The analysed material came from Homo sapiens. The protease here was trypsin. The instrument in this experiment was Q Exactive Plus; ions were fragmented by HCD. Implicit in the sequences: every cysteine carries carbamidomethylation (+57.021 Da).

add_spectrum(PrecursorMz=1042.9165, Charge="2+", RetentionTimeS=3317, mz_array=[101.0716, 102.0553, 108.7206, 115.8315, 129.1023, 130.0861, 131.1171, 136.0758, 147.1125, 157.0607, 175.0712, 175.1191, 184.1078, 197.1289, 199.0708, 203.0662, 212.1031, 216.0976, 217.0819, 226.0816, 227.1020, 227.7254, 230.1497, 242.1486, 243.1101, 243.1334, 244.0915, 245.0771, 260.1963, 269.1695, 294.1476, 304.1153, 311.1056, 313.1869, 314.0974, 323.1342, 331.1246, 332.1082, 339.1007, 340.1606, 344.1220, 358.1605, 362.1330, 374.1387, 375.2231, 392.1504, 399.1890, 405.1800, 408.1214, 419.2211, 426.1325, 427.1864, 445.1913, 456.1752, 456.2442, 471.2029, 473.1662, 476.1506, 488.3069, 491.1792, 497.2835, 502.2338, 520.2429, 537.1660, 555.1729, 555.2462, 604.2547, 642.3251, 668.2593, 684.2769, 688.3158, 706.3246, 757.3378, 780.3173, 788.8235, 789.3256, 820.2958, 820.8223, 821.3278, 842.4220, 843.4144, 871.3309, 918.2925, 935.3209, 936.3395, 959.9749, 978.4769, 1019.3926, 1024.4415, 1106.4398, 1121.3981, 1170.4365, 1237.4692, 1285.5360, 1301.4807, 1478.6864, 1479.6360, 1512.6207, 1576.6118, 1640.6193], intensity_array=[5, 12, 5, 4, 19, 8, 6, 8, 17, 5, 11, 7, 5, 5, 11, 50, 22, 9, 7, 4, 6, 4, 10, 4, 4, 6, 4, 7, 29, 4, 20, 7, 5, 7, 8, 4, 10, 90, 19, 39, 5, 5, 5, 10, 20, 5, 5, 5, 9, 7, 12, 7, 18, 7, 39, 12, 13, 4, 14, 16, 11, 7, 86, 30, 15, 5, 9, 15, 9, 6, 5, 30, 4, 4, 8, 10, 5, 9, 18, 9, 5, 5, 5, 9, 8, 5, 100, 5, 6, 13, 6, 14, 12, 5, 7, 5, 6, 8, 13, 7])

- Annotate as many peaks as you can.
  y1 +K 147.1125 | y2 +M[+15.9949] 294.1476 | y4 +PE 520.2429 | y5 +W 706.3246 | y9 1170.4365 | y10 +M 1301.4807 | y13++ +PNQ 820.8223 | b2 +SD 203.0662 | b3 +E 332.1082 | b4 +L 445.1913 | y1-H2O 129.1023 | y1-NH3 130.0861 | y2-CH4SO 230.1497 | y3-H2O 405.1800 | y4-CH4SO 456.2442 | y4-H2O 502.2338 | y5-CH4SO 642.3251 | y5-H2O 688.3158 | y9-CH4SO 1106.4398 | y13-CH4SO++ 788.8235 | b3-H2O 314.0974 | a2 175.0712 | a3 304.1153 | internal-PNQ 340.1606 | internal-DEL 358.1605 | internal-PEM[+15.9949] 374.1387 | internal-PNQM 471.2029 | imm. Q 101.0716 | imm. E 102.0553 | y13-CH4SO++ isotope 789.3256

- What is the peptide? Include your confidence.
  {"SDELPNQMSM[+15.9949]DDWPEM[+15.9949]K": "highly likely, 95%"}